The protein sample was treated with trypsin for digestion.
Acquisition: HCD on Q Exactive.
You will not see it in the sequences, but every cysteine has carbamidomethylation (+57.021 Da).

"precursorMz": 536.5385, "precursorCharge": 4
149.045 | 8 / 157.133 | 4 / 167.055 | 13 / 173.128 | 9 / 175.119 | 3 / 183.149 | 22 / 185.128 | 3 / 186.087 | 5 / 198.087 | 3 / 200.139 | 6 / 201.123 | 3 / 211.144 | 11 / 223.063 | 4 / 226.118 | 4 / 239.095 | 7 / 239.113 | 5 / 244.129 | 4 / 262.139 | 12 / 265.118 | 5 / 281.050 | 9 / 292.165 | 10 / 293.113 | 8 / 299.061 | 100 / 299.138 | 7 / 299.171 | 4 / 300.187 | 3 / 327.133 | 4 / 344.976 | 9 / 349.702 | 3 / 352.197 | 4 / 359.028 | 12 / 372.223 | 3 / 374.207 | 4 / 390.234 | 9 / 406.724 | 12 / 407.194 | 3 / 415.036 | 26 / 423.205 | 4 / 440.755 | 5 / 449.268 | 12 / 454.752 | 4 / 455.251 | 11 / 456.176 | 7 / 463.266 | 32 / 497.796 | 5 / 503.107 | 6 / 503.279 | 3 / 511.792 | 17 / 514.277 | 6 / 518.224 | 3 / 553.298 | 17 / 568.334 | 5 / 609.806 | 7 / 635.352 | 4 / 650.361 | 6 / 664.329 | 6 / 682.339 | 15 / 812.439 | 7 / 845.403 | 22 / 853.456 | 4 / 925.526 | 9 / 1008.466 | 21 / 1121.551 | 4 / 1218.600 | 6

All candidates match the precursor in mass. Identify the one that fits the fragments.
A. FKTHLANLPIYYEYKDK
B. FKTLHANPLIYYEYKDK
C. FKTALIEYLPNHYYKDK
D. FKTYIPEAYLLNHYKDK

Result: A, FKTHLANLPIYYEYKDK.

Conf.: confident, 99%
Matched peaks: y2 = 262.139, y3 = 390.234, y4 = 553.298, y5 = 682.339, y6 = 845.403, y6^2 = 423.205, y7 = 1008.466, y8 = 1121.551, y9 = 1218.600, y9^2 = 609.806, b4 = 514.277, b6^2 = 349.702, b7 = 812.439, b7^2 = 406.724, b8 = 925.526, b8^2 = 463.266, b9^2 = 511.792, b10^2 = 568.334, y2-H2O = 244.129, y3-H2O = 372.223, y5-H2O = 664.329, b8-NH3^2 = 454.752, b9-NH3^2 = 503.279, int LAN = 299.171, int THL = 352.197, int PIY = 374.207, int YKD = 407.194, int YYE = 456.176